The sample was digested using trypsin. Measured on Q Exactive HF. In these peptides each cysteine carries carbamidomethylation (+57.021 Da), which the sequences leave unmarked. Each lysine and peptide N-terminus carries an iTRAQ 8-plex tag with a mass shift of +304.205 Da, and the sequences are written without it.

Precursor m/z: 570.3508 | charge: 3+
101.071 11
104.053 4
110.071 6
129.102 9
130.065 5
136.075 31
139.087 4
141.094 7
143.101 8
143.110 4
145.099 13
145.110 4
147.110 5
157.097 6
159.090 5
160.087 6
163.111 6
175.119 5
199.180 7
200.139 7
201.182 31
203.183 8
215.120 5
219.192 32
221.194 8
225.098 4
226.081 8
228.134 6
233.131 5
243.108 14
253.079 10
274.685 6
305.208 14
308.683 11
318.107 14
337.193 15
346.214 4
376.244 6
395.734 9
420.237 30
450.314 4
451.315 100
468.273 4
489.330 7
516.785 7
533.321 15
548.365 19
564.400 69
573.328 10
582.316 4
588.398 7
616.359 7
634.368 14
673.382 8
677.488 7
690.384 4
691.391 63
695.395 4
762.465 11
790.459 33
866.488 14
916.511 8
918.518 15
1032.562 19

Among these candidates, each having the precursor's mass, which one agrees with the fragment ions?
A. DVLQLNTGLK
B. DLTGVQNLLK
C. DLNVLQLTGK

Answer B: DLTGVQNLLK.

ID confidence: 99%
Matched peaks: 101.071 (immonium Q), 129.102 (int. GV-CO), 157.097 (int. GV), 200.139 (int. VQ-CO), 228.134 (int. VQ), 243.108 (int. QN), 420.237 (b1), 451.315 (y1), 533.321 (b2), 564.400 (y2), 616.359 (b3-H2O), 634.368 (b3), 673.382 (b4-H2O), 677.488 (y3), 691.391 (b4), 762.465 (a5), 790.459 (b5), 918.518 (b6), 1032.562 (b7)